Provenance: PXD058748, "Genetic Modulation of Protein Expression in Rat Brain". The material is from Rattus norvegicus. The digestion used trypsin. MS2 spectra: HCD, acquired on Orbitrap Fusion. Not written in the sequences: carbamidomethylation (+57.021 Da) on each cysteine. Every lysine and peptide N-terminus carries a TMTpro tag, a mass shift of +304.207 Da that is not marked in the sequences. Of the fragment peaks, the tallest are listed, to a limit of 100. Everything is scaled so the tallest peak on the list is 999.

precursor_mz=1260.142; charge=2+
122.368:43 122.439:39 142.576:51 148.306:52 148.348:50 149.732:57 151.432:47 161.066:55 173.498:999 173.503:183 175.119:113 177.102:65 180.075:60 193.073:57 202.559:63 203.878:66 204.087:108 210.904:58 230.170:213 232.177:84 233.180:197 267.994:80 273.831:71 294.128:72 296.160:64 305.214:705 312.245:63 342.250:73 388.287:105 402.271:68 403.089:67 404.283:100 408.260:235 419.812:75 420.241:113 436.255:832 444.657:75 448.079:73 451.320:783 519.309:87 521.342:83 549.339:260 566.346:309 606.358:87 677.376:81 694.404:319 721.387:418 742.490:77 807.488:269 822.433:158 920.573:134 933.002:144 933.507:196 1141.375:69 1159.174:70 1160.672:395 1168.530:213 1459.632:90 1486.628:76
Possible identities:
1. MLGDTCADCGTILLQDK	99%
Modifications: only the fixed ones | Formula: C93[13C]14H181N23[15N]4O35S3 | Calculated monoisotopic mass: 2518.2727 Da | Share of listed intensity explained: 50% | Bond coverage: 12 of 16 | Organism: Rattus norvegicus | Precursor neutral mass: 2518.269 Da | Residues the ladder does not order: C6-D8, C9-T11
Peak labels: [(451.320, "y1"), (566.346, "y2"), (694.404, "y3"), (807.488, "y4"), (920.573, "y5"), (436.255, "b1"), (549.339, "b2"), (606.358, "b3"), (721.387, "b4"), (822.433, "b5"), (1168.530, "b8"), (1486.628, "b11"), (677.376, "y3-NH3"), (408.260, "a1"), (521.342, "a2"), (305.214, "cleaved tag")]